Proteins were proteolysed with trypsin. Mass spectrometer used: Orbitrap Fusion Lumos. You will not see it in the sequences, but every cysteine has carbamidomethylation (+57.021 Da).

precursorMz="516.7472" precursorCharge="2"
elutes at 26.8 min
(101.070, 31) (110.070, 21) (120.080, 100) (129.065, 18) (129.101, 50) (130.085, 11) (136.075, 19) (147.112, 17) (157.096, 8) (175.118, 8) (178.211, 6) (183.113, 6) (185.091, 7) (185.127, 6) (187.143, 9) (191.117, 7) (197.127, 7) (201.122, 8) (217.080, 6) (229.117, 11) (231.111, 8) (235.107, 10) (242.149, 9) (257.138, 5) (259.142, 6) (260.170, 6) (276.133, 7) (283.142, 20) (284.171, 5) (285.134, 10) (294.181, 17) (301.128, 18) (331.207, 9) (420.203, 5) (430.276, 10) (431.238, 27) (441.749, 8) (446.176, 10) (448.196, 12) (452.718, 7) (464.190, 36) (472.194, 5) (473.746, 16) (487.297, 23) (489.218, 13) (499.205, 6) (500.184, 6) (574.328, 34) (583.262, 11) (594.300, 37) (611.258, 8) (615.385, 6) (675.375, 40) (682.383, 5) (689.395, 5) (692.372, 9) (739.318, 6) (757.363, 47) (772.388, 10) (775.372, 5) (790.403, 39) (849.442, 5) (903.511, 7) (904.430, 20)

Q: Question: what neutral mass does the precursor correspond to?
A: Mass (neutral) 1031.480 Da, computed as (m/z − 1.00728) × 2.

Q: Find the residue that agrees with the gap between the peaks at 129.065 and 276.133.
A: Observed difference: 147.068. Matching residue: phenylalanine (F). Residue mass: 147.068.

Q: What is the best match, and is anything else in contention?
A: GAFYYHFK
Reliability: 0.99
Next best: none close

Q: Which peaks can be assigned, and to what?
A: 147.112 -> y1 | 294.181 -> y2 | 431.238 -> y3 | 594.300 -> y4 | 757.363 -> y5 | 904.430 -> y6 | 452.718 -> y6^2 | 129.065 -> b2 | 276.133 -> b3 | 739.318 -> b6 | 129.101 -> y1-18 | 130.085 -> y1-17 | 101.070 -> a2 | 257.138 -> HF-28 internal | 285.134 -> HF internal | 301.128 -> YH internal | 448.196 -> YHF internal | 464.190 -> YYH internal | 611.258 -> FYYH internal | 110.070 -> immonium H | 120.080 -> immonium F | 136.075 -> immonium Y

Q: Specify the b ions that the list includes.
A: b2, b3 and b6.

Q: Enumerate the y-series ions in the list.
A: y1, y2, y3, y4, y5 and y6.